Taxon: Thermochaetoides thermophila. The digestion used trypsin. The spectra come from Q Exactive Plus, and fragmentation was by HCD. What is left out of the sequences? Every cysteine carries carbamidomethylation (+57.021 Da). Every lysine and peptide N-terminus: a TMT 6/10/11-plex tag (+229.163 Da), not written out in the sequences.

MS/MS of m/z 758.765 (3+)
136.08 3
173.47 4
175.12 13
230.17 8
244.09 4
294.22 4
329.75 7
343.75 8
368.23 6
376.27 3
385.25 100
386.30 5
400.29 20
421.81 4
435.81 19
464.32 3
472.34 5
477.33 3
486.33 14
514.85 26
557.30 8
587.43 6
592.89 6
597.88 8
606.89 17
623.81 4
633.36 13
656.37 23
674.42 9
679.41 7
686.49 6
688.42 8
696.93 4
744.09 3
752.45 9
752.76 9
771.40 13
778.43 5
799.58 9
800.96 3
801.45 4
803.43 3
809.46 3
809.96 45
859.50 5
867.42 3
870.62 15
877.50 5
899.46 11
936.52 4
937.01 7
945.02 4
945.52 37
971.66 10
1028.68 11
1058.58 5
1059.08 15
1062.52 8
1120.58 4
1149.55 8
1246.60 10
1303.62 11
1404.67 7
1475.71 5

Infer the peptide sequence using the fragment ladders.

For precursor m/z 758.765 and charge 3+: neutral mass 2273.273 Da.

The y ladder begins at 19.018 (water plus a proton) and is read from the C-terminus:
y1 175.12: +156.10 = R
y3 385.25: +210.13 = maybe L/I + P; order not shown
y5 557.30: +172.05 = maybe D + G; order not shown
y6 656.37: +99.07 = V
y7 771.40: +115.03 = D
y8 899.46: +128.06 = Q
y9 1062.52: +163.06 = Y
y10 1149.55: +87.03 = S
y11 1246.60: +97.05 = P
y12 1303.62: +57.02 = G
y13 1404.67: +101.05 = T
y14 1475.71: +71.04 = A
The gap from the last y ion to the whole peptide (MH+) is 798.57, which corresponds to an unresolved gap

From the N-terminus, the b series, with one proton (1.007) as its origin:
b1 587.43: +586.42 = K(+229.16) with the terminal +229.16
b2 686.49: +99.06 = V
b3 799.58: +113.09 = L/I
b4 870.62: +71.04 = A
b5 971.66: +101.04 = T
b6 1028.68: +57.02 = G

That gives KVLATGPSYQDV[172.05 Da][210.13 Da]R; these steps do not settle the rest. L stands for leucine or isoleucine, which have the same mass.

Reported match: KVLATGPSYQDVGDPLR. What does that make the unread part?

172.05 = GD (calculated 172.048)
210.13 = PL (calculated 210.137)
Whole peptide: calculated 2273.279 Da, measured 2273.273.

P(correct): 99%
Explained peaks:
Y immonium: 136.08
y1: 175.12
whole tag: 230.17
int QD: 244.09
b1++: 294.22
b2++: 343.75
y3-NH3: 368.23
y3: 385.25
b3++: 400.29
b4++: 435.81
b5-H2O++: 477.33
b5++: 486.33
b6++: 514.85
y5: 557.30
b1: 587.43
b8-H2O++: 597.88
b8++: 606.89
y11++: 623.81
y6: 656.37
b9-H2O++: 679.41
b2: 686.49
b9++: 688.42
b10++: 752.45
p-H2O+++: 752.76
y7: 771.40
b3: 799.58
b11-H2O++: 800.96
b11-NH3++: 801.45
b11++: 809.96
b12++: 859.50
b4: 870.62
y8: 899.46
b14-H2O++: 936.52
b14-NH3++: 937.01
b14++: 945.52
b5: 971.66
b6: 1028.68
y9: 1062.52
y10: 1149.55
y11: 1246.60
y12: 1303.62
y13: 1404.67
y14: 1475.71